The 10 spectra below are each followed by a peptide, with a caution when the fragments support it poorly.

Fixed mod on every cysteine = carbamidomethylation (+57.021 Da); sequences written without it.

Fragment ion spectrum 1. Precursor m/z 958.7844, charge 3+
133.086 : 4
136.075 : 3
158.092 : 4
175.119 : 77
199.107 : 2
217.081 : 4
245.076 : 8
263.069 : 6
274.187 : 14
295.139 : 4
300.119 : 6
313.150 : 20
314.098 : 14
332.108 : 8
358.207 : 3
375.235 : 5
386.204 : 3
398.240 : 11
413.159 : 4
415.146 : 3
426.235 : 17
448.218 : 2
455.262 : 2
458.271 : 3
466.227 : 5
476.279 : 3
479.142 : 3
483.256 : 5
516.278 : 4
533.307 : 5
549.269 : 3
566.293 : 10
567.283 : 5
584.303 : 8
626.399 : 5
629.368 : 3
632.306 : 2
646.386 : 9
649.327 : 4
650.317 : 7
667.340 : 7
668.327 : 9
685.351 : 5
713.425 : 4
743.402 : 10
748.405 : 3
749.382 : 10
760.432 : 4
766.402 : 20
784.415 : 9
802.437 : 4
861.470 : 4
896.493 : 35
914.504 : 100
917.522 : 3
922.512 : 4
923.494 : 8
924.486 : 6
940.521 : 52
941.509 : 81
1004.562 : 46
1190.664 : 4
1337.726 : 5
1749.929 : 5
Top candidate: DESVM(+15.99)DTDVDPSDIFSVPGHSPLQLR at M+2 - fairly confident, 90%
Fragment matches: y1 at 175.119, y9 at 1004.562, int. SPLQ at 426.235, b3-18 at 314.098, b2 at 245.076, b3 at 332.108, int. DPS at 300.119, y16 at 1749.929, y12 at 1337.726, y5 at 626.399, a2 at 217.081, y1-17 at 158.092, y6 at 713.425, y11 at 1190.664, int. DPSD at 415.146, int. M(+15.99)DTD at 479.142

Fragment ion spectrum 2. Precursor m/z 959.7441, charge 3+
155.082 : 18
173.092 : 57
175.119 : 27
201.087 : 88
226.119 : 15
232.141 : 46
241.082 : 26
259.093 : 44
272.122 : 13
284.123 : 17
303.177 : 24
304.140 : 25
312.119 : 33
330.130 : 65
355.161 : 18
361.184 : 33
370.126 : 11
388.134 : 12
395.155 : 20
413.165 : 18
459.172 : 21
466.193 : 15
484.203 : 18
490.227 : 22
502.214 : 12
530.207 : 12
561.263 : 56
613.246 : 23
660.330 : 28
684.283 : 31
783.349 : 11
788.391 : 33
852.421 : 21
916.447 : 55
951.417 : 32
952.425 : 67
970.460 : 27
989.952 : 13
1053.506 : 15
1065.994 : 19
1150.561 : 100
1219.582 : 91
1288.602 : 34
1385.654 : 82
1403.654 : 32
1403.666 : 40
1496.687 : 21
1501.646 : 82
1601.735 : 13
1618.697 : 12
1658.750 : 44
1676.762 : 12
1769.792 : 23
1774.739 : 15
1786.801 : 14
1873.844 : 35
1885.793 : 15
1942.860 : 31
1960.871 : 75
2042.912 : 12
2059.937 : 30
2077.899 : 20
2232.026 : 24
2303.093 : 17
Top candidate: AEEEATAVSSQGSEPSS(+79.97)PHQQVAEEGR - fairly confident, 95%
Fragment matches: y10 at 1150.561, y11-98 at 1219.582, b2 at 201.087, y13 at 1501.646, b3 at 330.130, a2 at 173.092, y5 at 561.263, y8 at 916.447, y2 at 232.141, int. EE at 259.093, y13-98 at 1403.666, b3-18 at 312.119, y3 at 361.184, y7 at 788.391, b7-18 at 684.283, y6 at 660.330, y1 at 175.119, int. EE-18 at 241.082, b6-18 at 613.246, y4 at 490.227, b4 at 459.172, y9 at 1053.506, y16 at 1774.739, y19-98^2 at 989.952, int. EEE at 388.134, a5 at 502.214, b5 at 530.207, y16-98 at 1676.762, int. EEE-18 at 370.126, b8-18 at 783.349

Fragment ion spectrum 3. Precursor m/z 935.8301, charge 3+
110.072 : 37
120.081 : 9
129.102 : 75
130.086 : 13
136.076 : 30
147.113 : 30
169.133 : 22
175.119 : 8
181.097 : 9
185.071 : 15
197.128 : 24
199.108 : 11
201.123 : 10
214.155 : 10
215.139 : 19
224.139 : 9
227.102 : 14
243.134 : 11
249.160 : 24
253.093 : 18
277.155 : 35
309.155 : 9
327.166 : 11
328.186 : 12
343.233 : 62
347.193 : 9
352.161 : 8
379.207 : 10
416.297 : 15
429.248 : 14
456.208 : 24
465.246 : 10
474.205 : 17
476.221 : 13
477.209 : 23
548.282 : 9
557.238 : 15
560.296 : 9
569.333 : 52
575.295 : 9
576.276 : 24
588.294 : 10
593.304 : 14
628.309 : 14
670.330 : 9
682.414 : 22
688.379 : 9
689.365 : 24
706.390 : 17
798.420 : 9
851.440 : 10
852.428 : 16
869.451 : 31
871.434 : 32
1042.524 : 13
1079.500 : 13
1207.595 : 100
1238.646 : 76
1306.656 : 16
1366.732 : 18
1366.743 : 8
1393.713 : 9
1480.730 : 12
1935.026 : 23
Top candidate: QLHDVLYPTQEIKPVNMDIPEPVK at M+2 - fairly confident, 90%
Fragment matches: y11 at 1238.646, y1-18 at 129.102, y3 at 343.233, y5 at 569.333, Imm-H at 110.072, int. LY at 277.155, b7 at 869.451, y1 at 147.113, Imm-Y at 136.076, b6-17 at 689.365, int. LY-28 at 249.160, int. PV at 197.128, b5-17 at 576.276, int. PTQE at 456.208, y17 at 1935.026, b4-17 at 477.209, y6 at 682.414, int. PV-28 at 169.133, int. EI-28 at 215.139, int. HD at 253.093, int. NMDI at 474.205, b6 at 706.390, b7-17 at 852.428, int. PVNMD at 557.238, int. PE at 227.102, b5 at 593.304, y1-17 at 130.086, b4-18 at 476.221, y9 at 1042.524, int. DVL at 328.186, int. EI at 243.134, int. PTQ at 327.166, int. PT at 199.108, a2 at 214.155, int. LHDV at 465.246, b3 at 379.207, b7-18 at 851.440, int. PT-18 at 181.097, b6-18 at 688.379, int. PTQ-18 at 309.155, b2-18 at 224.139, b5-18 at 575.295, int. HDV at 352.161, y12 at 1366.743

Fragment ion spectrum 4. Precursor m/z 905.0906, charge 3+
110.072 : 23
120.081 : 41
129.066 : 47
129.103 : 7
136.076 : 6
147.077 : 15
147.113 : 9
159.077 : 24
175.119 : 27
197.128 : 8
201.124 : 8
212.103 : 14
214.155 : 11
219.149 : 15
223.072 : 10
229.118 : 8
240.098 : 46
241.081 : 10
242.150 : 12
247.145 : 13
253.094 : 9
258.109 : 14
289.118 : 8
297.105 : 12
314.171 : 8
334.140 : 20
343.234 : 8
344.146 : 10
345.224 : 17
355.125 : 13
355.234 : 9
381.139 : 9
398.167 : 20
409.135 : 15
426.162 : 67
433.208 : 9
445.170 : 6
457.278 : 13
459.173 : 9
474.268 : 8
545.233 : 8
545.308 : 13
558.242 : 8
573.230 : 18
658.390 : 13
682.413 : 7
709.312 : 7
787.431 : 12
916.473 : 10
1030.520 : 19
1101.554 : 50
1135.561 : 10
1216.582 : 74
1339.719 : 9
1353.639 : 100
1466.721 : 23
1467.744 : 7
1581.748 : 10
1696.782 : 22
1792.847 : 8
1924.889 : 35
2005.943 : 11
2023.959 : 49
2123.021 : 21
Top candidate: EQN(+0.98)AFVVDLDDLHDANEELAEAVR - fairly confident, 90%
Fragment matches: y12 at 1353.639, y11 at 1216.582, b4-18 at 426.162, y10 at 1101.554, y18 at 2023.959, b2-18 at 240.098, Imm-F at 120.081, y17 at 1924.889, y1 at 175.119, Imm-H at 110.072, y13 at 1466.721, y15 at 1696.782, y19 at 2123.021, int. N(+0.98)AF at 334.140, y9 at 1030.520, b5-18 at 573.230, y3 at 345.224, int. FV-28 at 219.149, b2 at 258.109, y6 at 658.390, int. FV at 247.145, b3-18 at 355.125, y5 at 545.308, y7 at 787.431, y18-18 at 2005.943, y8 at 916.473, y20^2 at 1135.561, int. DLD at 344.146, b2-17 at 241.081, y14 at 1581.748, int. DLDD at 459.173, int. N(+0.98)AFV at 433.208, int. HD at 253.094, int. DL at 229.118, int. VVD at 314.171, int. DL-28 at 201.124, y4 at 474.268, y16-17 at 1792.847

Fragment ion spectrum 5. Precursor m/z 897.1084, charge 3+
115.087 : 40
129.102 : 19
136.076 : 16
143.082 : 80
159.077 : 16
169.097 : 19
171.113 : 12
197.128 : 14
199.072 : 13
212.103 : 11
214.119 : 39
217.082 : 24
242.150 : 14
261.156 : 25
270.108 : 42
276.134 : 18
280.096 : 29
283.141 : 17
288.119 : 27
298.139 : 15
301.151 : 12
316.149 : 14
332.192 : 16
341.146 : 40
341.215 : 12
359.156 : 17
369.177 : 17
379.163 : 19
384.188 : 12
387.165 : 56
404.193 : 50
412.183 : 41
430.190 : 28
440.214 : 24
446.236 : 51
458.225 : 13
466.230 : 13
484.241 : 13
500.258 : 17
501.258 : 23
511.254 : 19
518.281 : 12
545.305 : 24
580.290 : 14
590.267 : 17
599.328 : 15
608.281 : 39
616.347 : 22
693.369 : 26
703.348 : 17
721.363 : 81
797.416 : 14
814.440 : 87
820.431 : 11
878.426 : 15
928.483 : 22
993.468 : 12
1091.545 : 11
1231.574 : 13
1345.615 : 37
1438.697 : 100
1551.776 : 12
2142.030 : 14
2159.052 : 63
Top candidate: AAASEVPTQGSHLPSYYNPTAVNANK at M+2 - confident, 99%
Fragment matches: y13 at 1438.697, y8 at 814.440, b2 at 143.082, y20 at 2159.052, y4 at 446.236, int. ASE-18 at 270.108, b5-18 at 412.183, a2 at 115.087, int. PTQGSH at 608.281, b3 at 214.119, b5 at 430.190, int. ASE at 288.119, y2 at 261.156, int. SE at 217.082, y5 at 545.305, y6 at 616.347, y9 at 928.483, y1-18 at 129.102, b6-18 at 511.254, int. AASE at 359.156, b4-18 at 283.141, Imm-Y at 136.076, y3 at 332.192, int. AS at 159.077, int. SEV-18 at 298.139, int. SEV at 316.149, y20-17 at 2142.030, int. VP at 197.128, y8-17 at 797.416, int. SE-18 at 199.072, int. PTQG at 384.188, y14 at 1551.776, b4 at 301.151, int. AV at 171.113, y10 at 1091.545, int. NP at 212.103

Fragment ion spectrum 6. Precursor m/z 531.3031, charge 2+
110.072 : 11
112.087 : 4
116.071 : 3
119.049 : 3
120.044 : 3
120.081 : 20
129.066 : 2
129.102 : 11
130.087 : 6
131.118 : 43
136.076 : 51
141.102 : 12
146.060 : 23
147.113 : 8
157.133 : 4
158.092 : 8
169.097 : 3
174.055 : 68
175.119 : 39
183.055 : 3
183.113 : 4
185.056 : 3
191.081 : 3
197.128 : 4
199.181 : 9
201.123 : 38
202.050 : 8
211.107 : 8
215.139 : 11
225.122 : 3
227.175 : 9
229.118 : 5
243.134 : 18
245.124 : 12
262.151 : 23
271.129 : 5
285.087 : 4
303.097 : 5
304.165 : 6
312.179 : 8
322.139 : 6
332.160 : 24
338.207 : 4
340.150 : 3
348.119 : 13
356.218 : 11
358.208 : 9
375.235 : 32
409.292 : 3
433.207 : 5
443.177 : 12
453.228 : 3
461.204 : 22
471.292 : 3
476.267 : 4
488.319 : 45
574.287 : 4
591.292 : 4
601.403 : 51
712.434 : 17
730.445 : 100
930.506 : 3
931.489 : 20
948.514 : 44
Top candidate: LW(+31.99)ELLLSR - fairly confident, 90%
Fragment matches: y6 at 730.445, y5 at 601.403, y4 at 488.319, y7 at 948.514, y1 at 175.119, int. LS at 201.123, y3 at 375.235, b2 at 332.160, y2 at 262.151, b3 at 461.204, y7-17 at 931.489, int. EL at 243.134, y6-18 at 712.434, int. W(+31.99)E at 348.119, y2-17 at 245.124, int. EL-28 at 215.139, int. ELL at 356.218, y3-17 at 358.208, int. LL at 227.175, int. LL-28 at 199.181, y1-17 at 158.092, a2 at 304.165, a3 at 433.207, b4 at 574.287, int. LS-18 at 183.113, int. ELL-18 at 338.207, Imm-R-17 at 112.087, y4-17 at 471.292, int. EL-18 at 225.122, y7-18 at 930.506

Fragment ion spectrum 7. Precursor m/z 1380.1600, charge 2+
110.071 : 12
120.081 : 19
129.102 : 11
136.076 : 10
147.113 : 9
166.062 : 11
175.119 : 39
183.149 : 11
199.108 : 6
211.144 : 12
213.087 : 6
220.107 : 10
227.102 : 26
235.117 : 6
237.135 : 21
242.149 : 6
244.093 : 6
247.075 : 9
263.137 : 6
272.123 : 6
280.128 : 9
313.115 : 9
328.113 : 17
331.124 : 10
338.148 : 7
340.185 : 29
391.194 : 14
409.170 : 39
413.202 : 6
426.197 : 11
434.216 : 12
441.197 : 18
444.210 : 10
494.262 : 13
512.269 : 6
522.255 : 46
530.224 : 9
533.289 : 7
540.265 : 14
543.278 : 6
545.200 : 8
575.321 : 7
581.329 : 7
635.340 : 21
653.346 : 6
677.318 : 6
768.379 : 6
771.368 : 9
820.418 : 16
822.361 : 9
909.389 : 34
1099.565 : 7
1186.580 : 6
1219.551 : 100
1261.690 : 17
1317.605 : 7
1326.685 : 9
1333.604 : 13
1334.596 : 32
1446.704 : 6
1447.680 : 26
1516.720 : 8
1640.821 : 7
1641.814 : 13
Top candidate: Q(+0.98)APELLQGMETILNPNVSCEVCVR at M+1 - fairly confident, 85%
Fragment matches: y10 at 1219.551, b5-18 at 522.255, b4-18 at 409.170, y1 at 175.119, y7 at 909.389, y11 iso1 at 1334.596, int. PEL at 340.185, int. PE at 227.102, b6-18 at 635.340, b8-18 at 820.418, b5 at 540.265, y11 at 1333.604, y3 at 434.216, y13-18^2 at 771.368, b3-18 at 280.128, y6 at 822.361, int. PELLQ at 581.329, y4 at 533.289, y12 at 1446.704, a5 at 512.269, int. LQ at 242.149, b6 at 653.346, int. PE-28 at 199.108

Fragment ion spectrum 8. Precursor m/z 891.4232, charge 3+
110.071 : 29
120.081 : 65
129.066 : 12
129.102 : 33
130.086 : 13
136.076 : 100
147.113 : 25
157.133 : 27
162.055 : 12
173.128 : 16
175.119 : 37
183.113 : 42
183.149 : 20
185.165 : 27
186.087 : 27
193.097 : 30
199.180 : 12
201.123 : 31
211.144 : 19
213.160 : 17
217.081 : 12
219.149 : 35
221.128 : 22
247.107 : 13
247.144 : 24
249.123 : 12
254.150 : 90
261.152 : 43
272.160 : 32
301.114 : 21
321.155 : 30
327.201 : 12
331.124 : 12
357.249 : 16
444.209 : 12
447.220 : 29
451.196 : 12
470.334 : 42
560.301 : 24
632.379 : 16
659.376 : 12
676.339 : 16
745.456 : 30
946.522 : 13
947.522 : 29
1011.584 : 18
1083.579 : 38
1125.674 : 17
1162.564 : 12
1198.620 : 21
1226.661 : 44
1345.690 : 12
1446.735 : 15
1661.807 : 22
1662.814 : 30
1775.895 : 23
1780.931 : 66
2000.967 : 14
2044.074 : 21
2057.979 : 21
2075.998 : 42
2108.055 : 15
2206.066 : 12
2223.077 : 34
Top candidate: GAGYTFGQDISETFN(+0.98)HSNGLTLVSR - leaning, 65% or GAGYTFGQDISETFNHSN(+0.98)GLTLVSR - doubtful, 35%
Too few site-determining ions to place the modification firmly.
Fragment matches for the first candidate: Imm-Y at 136.076, int. GLT-18 at 254.150, Imm-F at 120.081, y19 at 2075.998, y1 at 175.119, y20 at 2223.077, int. GLT at 272.160, y7 at 745.456, y15 at 1662.814, Imm-H at 110.071, b3 at 186.087, y16 at 1775.895, y11 at 1198.620, int. GQD at 301.114, y19-18 at 2057.979, y13 at 1446.735, y18-18 at 2000.967, b2 at 129.066, y21^2 at 1162.564, y12 at 1345.690, int. QDIS at 444.209

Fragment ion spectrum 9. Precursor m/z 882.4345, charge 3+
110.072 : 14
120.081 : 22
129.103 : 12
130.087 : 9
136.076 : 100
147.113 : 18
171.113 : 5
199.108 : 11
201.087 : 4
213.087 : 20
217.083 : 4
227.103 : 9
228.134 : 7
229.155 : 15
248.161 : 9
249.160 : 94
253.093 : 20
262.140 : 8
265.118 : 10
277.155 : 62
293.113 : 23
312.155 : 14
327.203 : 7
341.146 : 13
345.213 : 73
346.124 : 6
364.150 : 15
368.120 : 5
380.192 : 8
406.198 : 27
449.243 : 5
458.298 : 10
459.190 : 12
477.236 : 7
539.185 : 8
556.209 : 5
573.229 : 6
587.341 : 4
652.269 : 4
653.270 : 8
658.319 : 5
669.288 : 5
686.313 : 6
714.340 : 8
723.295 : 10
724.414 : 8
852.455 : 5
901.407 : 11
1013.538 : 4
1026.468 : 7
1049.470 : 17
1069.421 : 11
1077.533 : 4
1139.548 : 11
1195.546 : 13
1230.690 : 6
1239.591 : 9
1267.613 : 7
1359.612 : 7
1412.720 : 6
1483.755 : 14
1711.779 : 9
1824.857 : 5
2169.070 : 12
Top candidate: IYEAPDVM(+15.99)NLAQW(+31.99)TLQHEIPTK - fairly confident, 85%
Fragment matches: Imm-Y at 136.076, a2 at 249.160, y3 at 345.213, b2 at 277.155, b3 at 406.198, int. YE at 293.113, int. PD at 213.087, y1 at 147.113, b9 at 1049.470, int. YEA at 364.150, Imm-H at 110.072, int. PDV at 312.155, y12 at 1483.755, y1-18 at 129.103, int. PDVM(+15.99) at 459.190, y18 at 2169.070, int. PT at 199.108, int. YE-28 at 265.118, y4 at 458.298, y2 at 248.161, y1-17 at 130.087, int. HEI at 380.192, int. NL at 228.134, b4 at 477.236, y3-18 at 327.203, y11 at 1412.720, int. PT-28 at 171.113, a4 at 449.243, y7 at 852.455, y5 at 587.341, int. EA at 201.087

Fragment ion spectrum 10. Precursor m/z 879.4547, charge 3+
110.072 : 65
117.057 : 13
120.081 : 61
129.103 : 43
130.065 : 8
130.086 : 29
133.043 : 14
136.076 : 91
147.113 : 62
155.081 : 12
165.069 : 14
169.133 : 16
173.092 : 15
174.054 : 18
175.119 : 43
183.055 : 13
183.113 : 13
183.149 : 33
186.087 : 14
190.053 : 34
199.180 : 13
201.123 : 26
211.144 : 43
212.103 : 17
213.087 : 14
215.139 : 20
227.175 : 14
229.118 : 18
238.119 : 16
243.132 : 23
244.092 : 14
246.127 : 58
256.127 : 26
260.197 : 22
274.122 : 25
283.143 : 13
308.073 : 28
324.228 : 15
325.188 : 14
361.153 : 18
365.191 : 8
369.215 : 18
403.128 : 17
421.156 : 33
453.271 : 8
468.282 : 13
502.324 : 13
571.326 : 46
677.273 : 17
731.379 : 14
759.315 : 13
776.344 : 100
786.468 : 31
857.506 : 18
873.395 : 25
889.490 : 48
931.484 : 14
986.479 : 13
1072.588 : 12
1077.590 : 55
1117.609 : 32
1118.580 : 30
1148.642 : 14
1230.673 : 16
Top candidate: M(+15.99)CLAANVPLIETGTAGYAGQVELIK at M+1 - confident, 99%
Fragment matches: b7 at 776.344, Imm-Y at 136.076, y1 at 147.113, y10 at 1077.590, y1-18 at 129.103, b3 at 421.156, y7 at 786.468, y1-17 at 130.086, b2 at 308.073, b8 at 873.395, y2 at 260.197, y8 at 857.506, b6 at 677.273, int. PLI at 324.228, Imm-C(cam) at 133.043, y11 at 1148.642, y4 at 502.324, b7-17 at 759.315, b9 at 986.479, y21^2 at 1072.588, int. PLIE at 453.271

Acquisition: Species in the dataset: Spodoptera frugiperda and Trichoplusia ni. Protease for the digest: trypsin. Processing: isotope clusters collapsed and converted to charge 1; other peaks left as measured.